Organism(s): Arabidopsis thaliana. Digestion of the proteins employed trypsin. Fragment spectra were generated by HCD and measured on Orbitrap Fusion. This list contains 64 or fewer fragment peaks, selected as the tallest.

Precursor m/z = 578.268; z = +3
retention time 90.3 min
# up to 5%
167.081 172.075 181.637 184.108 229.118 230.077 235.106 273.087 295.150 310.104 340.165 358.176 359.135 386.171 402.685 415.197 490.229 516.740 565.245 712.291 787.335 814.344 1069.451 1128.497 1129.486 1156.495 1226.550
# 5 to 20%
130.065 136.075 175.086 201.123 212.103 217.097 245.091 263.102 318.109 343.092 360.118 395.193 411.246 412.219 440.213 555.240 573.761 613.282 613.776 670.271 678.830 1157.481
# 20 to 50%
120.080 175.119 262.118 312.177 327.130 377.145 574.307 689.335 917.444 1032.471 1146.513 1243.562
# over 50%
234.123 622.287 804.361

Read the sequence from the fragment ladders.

Since the precursor at m/z 578.268 has charge 3+, its neutral mass is 1731.782 Da.

y ions, from the C-terminus, starting at water plus a proton (19.018):
y1 175.119: +156.101 = R
y2 312.177: +137.058 = H
y3 411.246: +99.069 = V
y4 574.307: +163.061 = Y
y5 689.335: +115.028 = D
y6 804.361: +115.026 = D
y7 917.444: +113.083 = L/I
y8 1032.471: +115.027 = D
y9 1146.513: +114.042 = N
y10 1243.562: +97.049 = P
From the final y ion to the whole peptide (MH+): 489.23 = a gap that this step does not resolve

We read the b series from the N-terminus, starting from a proton (1.007):
b2 262.118: +261.111 = tentatively F + N, order unknown
b3 377.145: +115.027 = D
b4 490.229: +113.084 = L/I

The steps fix [gap 261.111]DLPNDLDDYVHR, where a mass stands for residues that they leave open. Read L as L or I.

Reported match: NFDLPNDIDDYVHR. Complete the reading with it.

NF weighs 261.111, for the gap of 261.111.
The whole peptide comes to 1731.785 Da, against 1731.782 measured.

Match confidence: 99%
Assignments: 120.080 (immonium F) | 136.075 (immonium Y) | 175.119 (y1) | 184.108 (PN-CO internal) | 201.123 (DL-CO internal) | 212.103 (PN internal) | 229.118 (DL internal) | 230.077 (ND internal) | 234.123 (a2) | 235.106 (FD-CO internal) | 245.091 (b2-NH3) | 262.118 (b2) | 263.102 (FD internal) | 295.150 (y2-NH3) | 312.177 (y2) | 327.130 (PND internal) | 359.135 (b3-H2O) | 360.118 (b3-NH3) | 377.145 (b3) | 402.685 (y6²⁺) | 411.246 (y3) | 440.213 (DLPN internal) | 490.229 (b4) | 516.740 (y8²⁺) | 555.240 (PNDID internal) | 565.245 (y9-NH3²⁺) | 573.761 (y9²⁺) | 574.307 (y4) | 613.282 (y10-H2O²⁺) | 613.776 (y10-NH3²⁺) | 622.287 (y10²⁺) | 670.271 (PNDIDD internal) | 678.830 (y11²⁺) | 689.335 (y5) | 787.335 (y6-NH3) | 804.361 (y6) | 917.444 (y7) | 1032.471 (y8) | 1128.497 (y9-H2O) | 1129.486 (y9-NH3) | 1146.513 (y9) | 1226.550 (y10-NH3) | 1243.562 (y10)